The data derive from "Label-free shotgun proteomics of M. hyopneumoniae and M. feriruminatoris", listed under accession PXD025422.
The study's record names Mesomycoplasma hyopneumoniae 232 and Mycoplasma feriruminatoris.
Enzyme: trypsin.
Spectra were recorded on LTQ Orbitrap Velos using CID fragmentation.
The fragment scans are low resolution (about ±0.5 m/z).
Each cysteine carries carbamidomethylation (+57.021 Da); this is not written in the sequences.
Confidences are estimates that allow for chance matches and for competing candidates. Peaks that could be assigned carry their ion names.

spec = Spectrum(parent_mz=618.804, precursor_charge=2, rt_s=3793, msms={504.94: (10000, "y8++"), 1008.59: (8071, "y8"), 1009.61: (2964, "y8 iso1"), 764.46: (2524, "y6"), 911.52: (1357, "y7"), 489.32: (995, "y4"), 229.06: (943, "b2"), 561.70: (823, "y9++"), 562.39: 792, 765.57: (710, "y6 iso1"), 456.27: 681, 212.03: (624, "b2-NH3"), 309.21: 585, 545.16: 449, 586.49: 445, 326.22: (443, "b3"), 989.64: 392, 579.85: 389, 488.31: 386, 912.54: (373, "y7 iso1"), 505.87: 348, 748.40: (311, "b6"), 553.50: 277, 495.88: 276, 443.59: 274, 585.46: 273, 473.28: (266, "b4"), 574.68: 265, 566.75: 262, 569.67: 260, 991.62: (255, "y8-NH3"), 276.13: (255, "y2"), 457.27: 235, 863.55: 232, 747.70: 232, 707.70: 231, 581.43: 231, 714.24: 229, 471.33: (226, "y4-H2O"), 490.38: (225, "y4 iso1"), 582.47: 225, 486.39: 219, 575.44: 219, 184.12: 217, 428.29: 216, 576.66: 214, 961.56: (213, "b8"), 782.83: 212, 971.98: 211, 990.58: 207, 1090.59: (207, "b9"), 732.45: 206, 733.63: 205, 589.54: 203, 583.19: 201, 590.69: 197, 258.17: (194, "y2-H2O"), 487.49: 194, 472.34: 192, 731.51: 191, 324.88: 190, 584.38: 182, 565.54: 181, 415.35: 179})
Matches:
* NNPFFQNVEK [98%]
PTMs: none; Molecular formula: C56H81N15O17; Explained intensity: 73%; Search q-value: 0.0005; From protein: D-ribose-binding protein mutant (mhp145, Q601Q6); Location: 50-59; Organism: Mesomycoplasma hyopneumoniae